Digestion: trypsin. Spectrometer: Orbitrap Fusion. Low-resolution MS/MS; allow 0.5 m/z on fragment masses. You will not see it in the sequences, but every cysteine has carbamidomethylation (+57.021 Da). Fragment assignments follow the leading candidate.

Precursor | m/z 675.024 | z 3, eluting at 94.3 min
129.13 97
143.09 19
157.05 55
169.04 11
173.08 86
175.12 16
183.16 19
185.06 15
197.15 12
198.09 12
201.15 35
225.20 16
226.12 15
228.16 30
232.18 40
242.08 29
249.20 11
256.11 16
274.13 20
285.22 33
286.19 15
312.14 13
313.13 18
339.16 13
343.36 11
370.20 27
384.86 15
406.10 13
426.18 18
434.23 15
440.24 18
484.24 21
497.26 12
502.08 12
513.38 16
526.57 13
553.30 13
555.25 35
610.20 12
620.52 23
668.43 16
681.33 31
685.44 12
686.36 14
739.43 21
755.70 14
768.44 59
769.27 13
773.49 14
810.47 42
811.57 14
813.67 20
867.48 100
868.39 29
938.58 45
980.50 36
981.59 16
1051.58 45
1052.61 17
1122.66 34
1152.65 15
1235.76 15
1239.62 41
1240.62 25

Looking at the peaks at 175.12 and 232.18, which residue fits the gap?
The gap equals 57.06 and corresponds to glycine (G), which has a residue mass of 57.02.

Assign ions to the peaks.
175.12: y1; 232.18: y2; 484.24: y4; 555.25: y5; 668.43: y6; 739.43: y7; 810.47: y8; 867.48: y9; 434.23: y9^2; 980.50: y10; 1051.58: y11; 526.57: y11^2; 1152.65: y12; 1239.62: y13; 620.52: y13^2; 813.67: y17^2; 157.05: b2; 228.16: b3; 285.22: b4; 129.13: a2; 370.20: y7^2 or a5; 513.38: b6 or b12-H2O^2; 811.57: y8 13C; 868.39: y9 13C; 981.59: y10 13C; 1052.61: y11 13C; 1240.62: y13 13C

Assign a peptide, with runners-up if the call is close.
GVAGIDGTISTAIGAALAHDGR
Match confidence: confident

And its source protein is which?
2-succinyl-5-enolpyruvyl-6-hydroxy-3-cyclohexene-1-carboxylate synthase (menD, A0QRG5), residues 404 to 425.

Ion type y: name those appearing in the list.
y1, y2, y4, y5, y6, y7, y8, y9, y10, y11, y12, y13 and y17.

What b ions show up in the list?
b2, b3 and b4.